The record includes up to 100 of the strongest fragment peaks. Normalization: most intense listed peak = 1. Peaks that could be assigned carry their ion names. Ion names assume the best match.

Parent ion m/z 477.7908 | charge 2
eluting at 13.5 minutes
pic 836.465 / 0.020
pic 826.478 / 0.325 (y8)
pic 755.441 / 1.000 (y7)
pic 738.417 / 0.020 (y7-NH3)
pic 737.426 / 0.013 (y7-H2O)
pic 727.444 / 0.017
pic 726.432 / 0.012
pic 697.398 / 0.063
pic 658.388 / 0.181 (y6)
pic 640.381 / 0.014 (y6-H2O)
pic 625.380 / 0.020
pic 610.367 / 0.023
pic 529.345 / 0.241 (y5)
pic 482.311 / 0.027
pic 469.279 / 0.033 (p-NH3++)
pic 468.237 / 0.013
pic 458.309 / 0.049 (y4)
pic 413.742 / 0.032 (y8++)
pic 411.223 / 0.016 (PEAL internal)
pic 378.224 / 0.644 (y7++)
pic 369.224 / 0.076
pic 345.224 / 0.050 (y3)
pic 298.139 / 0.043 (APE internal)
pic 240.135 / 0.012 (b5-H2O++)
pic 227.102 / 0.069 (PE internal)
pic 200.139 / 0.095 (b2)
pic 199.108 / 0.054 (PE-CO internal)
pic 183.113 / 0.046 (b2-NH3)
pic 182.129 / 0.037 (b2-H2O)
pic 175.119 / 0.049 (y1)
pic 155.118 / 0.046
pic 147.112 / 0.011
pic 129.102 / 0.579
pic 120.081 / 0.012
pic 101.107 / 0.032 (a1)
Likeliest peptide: KAPEALGLR [99%]
PTMs: none | Precursor mass error: +1.3 ppm | Share of listed intensity explained: 77% | Bonds covered: 7 of 8 | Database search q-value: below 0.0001 | Organism: Akkermansia muciniphila | Measured neutral mass: 953.567 Da | Stretches of unproven order: G7-L8
Probably co-isolated: GSISQIPPR, charge 2, m/z 477.77; its peaks: y3 at 369.224; y4 at 482.311; y5 at 610.367; y6 at 697.398

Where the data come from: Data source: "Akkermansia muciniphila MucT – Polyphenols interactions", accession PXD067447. The sample was sourced from Akkermansia muciniphila ATCC BAA-835. Sample details: strain: MucT (ATCC BAA-835); material: cells; medium: basal medium; treatment: vehicle control; time: 12 h. Enzyme used for proteolysis: trypsin. The instrument in this experiment was Orbitrap Exploris 480; ions were fragmented by HCD.